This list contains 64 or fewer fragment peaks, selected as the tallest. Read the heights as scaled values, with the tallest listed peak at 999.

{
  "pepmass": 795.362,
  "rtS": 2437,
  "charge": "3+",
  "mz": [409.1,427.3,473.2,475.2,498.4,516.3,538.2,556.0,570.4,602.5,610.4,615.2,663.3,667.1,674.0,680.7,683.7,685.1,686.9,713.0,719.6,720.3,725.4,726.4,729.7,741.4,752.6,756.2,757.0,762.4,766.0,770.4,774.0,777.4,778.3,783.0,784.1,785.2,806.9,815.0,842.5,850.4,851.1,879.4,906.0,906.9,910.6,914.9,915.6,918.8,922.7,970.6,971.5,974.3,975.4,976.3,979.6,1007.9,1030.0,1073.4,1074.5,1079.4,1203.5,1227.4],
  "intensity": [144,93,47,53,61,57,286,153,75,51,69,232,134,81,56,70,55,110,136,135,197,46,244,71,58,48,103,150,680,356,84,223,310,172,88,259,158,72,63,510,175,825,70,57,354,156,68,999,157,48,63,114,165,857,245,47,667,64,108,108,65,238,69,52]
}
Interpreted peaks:
* 610.4 = y5
* 910.6 = y8 +SNV
* 663.3 = y13^2
* 713.0 = y14^2 +V
* 815.0 = y16^2 +GM(ox)
* 850.4 = y17^2 +A
* 914.9 = y18^2 +E
* 979.6 = y19^2 +E
* 1030.0 = y20^2 +T
* 427.3 = b4
* 556.0 = b5 +E
* 685.1 = b6 +E
* 756.2 = b7 +A
* 777.4 = y15-H2O^2
* 766.0 = y16-H3PO4^2
* 906.0 = y18-H2O^2
* 970.6 = y19-H2O^2
* 538.2 = b5-H2O
* 667.1 = b6-H2O
* 409.1 = b4-H2O or y12^3
* 725.4 = y7-H3PO4 or y21^3
* 762.4 = prec-H3PO4^3
Peptide call: (pyro)-QVDTEEAGM(ox)VTAATASNVKAS(ph)PK
Confidence in the match: 0.70
Other contenders: (pyro)-QVDTEEAGM(ox)VTAATAS(ph)NVKASPK (prob. 0.10); (pyro)-QVDTEEAGM(ox)VT(ph)AATASNVKASPK (prob. 0.05)
Source protein: PC4 and SFRS1-interacting protein (Psip1, Q99JF8); Organism: Mus musculus; Measured neutral mass: 2383.064 Da

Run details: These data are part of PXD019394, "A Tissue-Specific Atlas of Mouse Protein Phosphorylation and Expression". The sample material stems from Mus musculus. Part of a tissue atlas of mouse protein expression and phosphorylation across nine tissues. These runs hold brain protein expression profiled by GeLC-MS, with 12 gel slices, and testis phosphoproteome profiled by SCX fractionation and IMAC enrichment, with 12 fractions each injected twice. Experimental condition: run type: fraction series; material: testis; extract: phosphopeptides, SCX-IMAC enrichment; fraction: 7. Digestion was done with trypsin. Note that the data were acquired on LTQ Orbitrap with CID fragmentation. The fragment scans are low resolution (about ±0.5 m/z).